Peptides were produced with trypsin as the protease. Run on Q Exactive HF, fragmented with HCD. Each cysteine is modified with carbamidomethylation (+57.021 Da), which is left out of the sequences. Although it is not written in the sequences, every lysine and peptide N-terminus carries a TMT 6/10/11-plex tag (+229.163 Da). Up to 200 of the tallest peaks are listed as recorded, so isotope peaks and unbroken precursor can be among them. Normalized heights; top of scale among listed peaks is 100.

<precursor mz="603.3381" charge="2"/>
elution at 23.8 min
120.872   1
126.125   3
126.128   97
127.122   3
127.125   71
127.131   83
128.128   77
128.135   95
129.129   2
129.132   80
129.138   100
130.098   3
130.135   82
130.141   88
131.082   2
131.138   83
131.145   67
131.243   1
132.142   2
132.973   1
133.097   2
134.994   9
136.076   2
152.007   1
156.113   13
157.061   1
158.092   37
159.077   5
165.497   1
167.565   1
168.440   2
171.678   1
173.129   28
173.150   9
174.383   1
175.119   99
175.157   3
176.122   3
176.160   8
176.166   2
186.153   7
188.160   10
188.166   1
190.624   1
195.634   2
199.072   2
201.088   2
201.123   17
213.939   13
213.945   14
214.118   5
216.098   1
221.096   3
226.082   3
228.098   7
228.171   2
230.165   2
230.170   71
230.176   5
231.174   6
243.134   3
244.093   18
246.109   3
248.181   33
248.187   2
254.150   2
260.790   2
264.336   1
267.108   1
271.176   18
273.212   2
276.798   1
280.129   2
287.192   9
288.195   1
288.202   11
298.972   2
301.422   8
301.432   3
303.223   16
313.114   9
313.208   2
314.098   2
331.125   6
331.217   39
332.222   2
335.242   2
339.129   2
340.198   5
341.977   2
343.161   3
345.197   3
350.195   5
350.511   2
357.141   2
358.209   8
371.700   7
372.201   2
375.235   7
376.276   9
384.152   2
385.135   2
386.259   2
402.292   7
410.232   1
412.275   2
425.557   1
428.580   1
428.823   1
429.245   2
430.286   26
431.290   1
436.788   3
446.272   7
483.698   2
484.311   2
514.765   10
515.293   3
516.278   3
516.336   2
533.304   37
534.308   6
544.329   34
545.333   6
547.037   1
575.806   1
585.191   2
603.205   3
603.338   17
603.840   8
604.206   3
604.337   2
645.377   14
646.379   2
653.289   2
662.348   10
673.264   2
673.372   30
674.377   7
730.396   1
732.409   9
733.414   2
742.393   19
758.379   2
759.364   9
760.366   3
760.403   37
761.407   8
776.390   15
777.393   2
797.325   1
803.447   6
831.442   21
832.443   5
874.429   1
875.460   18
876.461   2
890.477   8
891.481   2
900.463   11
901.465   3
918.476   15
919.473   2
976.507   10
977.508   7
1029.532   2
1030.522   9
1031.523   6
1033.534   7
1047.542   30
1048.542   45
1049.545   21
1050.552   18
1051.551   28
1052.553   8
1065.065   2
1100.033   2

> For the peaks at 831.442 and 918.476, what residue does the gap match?
The difference is 87.034, which corresponds to serine (S), residue mass 87.032.

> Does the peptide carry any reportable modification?
No reportable modification.

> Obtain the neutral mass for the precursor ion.
1204.662 Da, which is the difference m/z − 1.00728 multiplied by 2.

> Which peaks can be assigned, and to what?
175.12 -> y1 +R, 288.20 -> y2 +L, 375.24 -> y3 +S, 446.27 -> y4 +A, 533.30 -> y5 +S, 662.35 -> y6 +E, 776.39 -> y7 +N, 875.46 -> y8 +V, 331.22 -> b1 +T, 430.29 -> b2 +V, 544.33 -> b3 +N, 673.37 -> b4 +E, 760.40 -> b5 +S, 831.44 -> b6 +A, 918.48 -> b7 +S, 158.09 -> y1-17, 271.18 -> y2-17, 358.21 -> y3-17, 429.25 -> y4-17, 515.29 -> y5-18, 516.28 -> y5-17, 758.38 -> y7-18, 759.36 -> y7-17, 412.28 -> b2-18, 742.39 -> b5-18, 900.46 -> b7-18, 303.22 -> a1, 402.29 -> a2, 516.34 -> a3, 645.38 -> a4, 732.41 -> a5, 803.45 -> a6, 890.48 -> a7, 603.34 -> precursor^2+, 131.08 -> internal SA-28, 159.08 -> internal SA, 173.13 -> internal SL-28, 201.12 -> internal SL, 214.12 -> internal VN, 216.10 -> internal NE-28, 226.08 -> internal NE-18, 228.10 -> internal SAS-18, 244.09 -> internal NE, 246.11 -> internal SAS, 313.11 -> internal NES-18, 331.13 -> internal NES, 343.16 -> internal VNE, 230.17 -> tag ion, 126.13 -> tag reporter, 126.13 -> tag reporter, 127.12 -> tag reporter, 127.13 -> tag reporter, 127.13 -> tag reporter, 128.13 -> tag reporter, 128.14 -> tag reporter, 129.13 -> tag reporter, 129.13 -> tag reporter, 129.14 -> tag reporter, 130.14 -> tag reporter, 130.14 -> tag reporter, 131.14 -> tag reporter, 131.15 -> tag reporter, 132.14 -> tag reporter isotope, 176.12 -> y1 isotope, 231.17 -> tag ion isotope, 332.22 -> b1 isotope, 431.29 -> b2 isotope, 534.31 -> y5 isotope, 545.33 -> b3 isotope, 603.84 -> precursor^2+ isotope, 604.34 -> precursor^2+ 2nd isotope, 646.38 -> a4 isotope, 674.38 -> b4 isotope, 733.41 -> a5 isotope, 760.37 -> y7-17 isotope, 761.41 -> b5 isotope, 777.39 -> y7 isotope, 832.44 -> b6 isotope, 876.46 -> y8 isotope, 891.48 -> a7 isotope, 901.47 -> b7-18 isotope, 919.47 -> b7 isotope

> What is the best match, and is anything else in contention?
TVNESASLR
Match confidence: near certain, 99%
Other contenders: -

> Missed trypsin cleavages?
Zero.

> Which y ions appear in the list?
y1, y2, y3, y4, y5, y6, y7 and y8.

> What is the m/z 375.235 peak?
m/z 375.235 is y3: the last 3 residues (SLR), charge 1+.